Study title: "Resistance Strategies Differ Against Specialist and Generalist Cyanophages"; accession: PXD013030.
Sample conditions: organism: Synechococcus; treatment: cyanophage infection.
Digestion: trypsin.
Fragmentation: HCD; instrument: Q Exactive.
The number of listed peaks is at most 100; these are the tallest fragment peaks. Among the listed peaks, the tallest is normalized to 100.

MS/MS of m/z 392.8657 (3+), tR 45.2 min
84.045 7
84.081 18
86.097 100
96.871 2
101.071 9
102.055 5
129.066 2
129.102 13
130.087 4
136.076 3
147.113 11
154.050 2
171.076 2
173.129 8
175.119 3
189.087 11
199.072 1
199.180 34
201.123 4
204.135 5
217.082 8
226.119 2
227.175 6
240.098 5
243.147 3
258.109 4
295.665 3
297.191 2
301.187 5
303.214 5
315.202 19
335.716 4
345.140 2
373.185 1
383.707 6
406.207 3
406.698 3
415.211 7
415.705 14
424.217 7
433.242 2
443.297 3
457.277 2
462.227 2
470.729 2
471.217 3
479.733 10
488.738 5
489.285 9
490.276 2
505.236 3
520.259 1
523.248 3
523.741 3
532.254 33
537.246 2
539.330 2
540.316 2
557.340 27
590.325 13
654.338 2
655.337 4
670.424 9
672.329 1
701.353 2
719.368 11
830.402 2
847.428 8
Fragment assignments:
* 84.045 = immonium E-H2O
* 84.081 = immonium K-NH3
* 86.097 = immonium L/I
* 101.071 = immonium Q
* 102.055 = immonium E
* 129.102 = y1-H2O
* 130.087 = y1-NH3
* 147.113 = y1
* 173.129 = a2
* 189.087 = int(SE-CO)
* 199.072 = int(SE-H2O)
* 201.123 = b2
* 217.082 = int(SE)
* 240.098 = int(EQ-H2O)
* 258.109 = int(EQ)
* 295.665 = y5²⁺
* 303.214 = y2
* 345.140 = int(SEQ)
* 415.211 = y7-H2O²⁺
* 415.705 = y7-NH3²⁺
* 424.217 = y7²⁺
* 479.733 = y8-H2O²⁺
* 488.738 = y8²⁺
* 523.248 = y9-H2O²⁺
* 523.741 = y9-NH3²⁺
* 532.254 = y9²⁺
* 590.325 = y5
* 701.353 = y6-H2O
* 719.368 = y6
* 830.402 = y7-NH3
* 847.428 = y7
Peptide call: LSEQETGERK
Estimated probability: 99%
Molecular formula: C47H81N15O20 | Precursor error: -2.5 ppm | Intensity explained: 64% | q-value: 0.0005 | Stretches of unproven order: T6-E8